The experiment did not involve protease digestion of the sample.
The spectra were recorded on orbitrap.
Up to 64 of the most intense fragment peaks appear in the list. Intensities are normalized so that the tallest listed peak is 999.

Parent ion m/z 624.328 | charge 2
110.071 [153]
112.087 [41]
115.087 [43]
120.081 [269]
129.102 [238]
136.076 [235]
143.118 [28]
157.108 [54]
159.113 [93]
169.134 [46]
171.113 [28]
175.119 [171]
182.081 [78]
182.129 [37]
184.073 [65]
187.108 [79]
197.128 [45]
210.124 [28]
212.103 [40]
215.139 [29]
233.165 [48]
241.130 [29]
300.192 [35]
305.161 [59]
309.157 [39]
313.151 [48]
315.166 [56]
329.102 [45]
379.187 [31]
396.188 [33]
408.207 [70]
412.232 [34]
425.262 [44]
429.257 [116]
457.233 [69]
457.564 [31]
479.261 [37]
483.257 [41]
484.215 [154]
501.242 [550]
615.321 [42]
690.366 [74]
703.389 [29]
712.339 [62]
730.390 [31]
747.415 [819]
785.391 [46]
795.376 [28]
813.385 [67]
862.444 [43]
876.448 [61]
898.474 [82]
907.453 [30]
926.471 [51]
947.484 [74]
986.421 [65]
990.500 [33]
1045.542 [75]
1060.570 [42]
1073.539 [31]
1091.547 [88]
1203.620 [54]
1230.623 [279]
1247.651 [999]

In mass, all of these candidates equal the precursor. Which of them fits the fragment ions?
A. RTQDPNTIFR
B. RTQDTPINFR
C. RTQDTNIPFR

A, which is RTQDPNTIFR. Match counts for b and y ions: 10 for A, 8 for B and 8 for C.

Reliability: near certain, 99%
Annotated peaks:
- 112.087: Imm-R-NH3
- 120.081: Imm-F
- 157.108: y1-H2O
- 175.119: y1
- 241.130: b2-NH3
- 305.161: y2-NH3
- 313.151: int PNT
- 484.215: b4-NH3
- 501.242: b4
- 615.321: prec-H2O++
- 712.339: b6
- 730.390: y6-NH3
- 747.415: y6
- 785.391: a7
- 795.376: b7-H2O
- 813.385: b7
- 862.444: y7
- 898.474: a8
- 926.471: b8
- 990.500: y8
- 1045.542: a9
- 1073.539: b9
- 1091.547: y9
- 1247.651: prec